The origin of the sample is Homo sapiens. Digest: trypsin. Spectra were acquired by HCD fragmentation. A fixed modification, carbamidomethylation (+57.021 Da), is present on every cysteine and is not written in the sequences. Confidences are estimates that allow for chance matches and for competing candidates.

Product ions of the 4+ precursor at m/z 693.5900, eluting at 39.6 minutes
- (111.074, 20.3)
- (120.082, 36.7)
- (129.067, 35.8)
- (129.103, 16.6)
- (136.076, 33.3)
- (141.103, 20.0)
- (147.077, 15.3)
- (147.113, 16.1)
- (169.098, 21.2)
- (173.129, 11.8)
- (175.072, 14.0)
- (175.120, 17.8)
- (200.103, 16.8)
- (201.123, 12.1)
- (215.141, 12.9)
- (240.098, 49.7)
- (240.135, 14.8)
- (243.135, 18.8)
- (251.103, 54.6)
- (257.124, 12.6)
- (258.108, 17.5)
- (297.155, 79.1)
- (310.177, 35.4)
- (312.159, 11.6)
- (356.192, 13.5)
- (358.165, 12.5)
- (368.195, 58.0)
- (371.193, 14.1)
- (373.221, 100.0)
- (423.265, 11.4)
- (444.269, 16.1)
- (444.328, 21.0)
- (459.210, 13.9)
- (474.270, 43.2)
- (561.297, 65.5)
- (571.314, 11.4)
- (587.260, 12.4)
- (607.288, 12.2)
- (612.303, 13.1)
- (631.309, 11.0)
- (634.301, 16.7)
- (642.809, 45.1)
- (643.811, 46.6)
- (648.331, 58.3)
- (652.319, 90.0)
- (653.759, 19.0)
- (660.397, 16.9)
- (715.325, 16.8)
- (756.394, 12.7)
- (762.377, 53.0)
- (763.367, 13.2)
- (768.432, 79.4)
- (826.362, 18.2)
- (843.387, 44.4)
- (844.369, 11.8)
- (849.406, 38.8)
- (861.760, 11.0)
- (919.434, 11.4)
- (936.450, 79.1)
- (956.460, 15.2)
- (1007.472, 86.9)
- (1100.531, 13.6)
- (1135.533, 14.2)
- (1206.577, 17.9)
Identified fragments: 175.120: y1+ +R, 373.221: y3+ +PT, 474.270: y4+ +T, 561.297: y5+ +S, 648.331: y6+ +S, 762.377: y7+ +N, 849.406: y8+ +S, 936.450: y9+ +S, 1007.472: y10+ +A, 1135.533: y11+ +Q, 1206.577: y12+ +A, 652.319: y13++ +P, 201.123: b2+ +IS, 459.210: b4+ +EE, 587.260: b5+ +Q, 715.325: b6+ +Q, 843.387: b7+ +Q, 956.460: b8+ +L, 356.192: y3-NH3+, 631.309: y6-NH3+, 643.811: y13-NH3++, 312.159: b3-H2O+, 826.362: b7-NH3+, 173.129: a2+, 141.103: internal AP-CO, 147.077: internal SS-CO, 169.098: internal AP, 175.072: internal SS, 200.103: internal AQ, 240.098: internal EQ-H2O, 240.135: internal APA, 257.124: internal QQ, 258.108: internal EQ, 297.155: internal PAQ, 368.195: internal APAQ, 371.193: internal LQQ[+0.9840]
ID: ISEEQQQLQQ[+0.9840]ALAPAQASSNSSTPTR
Probability correct: 50%
Lower-ranked matches: ISEEQQQLQ[+0.9840]QALAPAQASSNSSTPTR - 45%
Precursor neutral mass: 2770.331 Da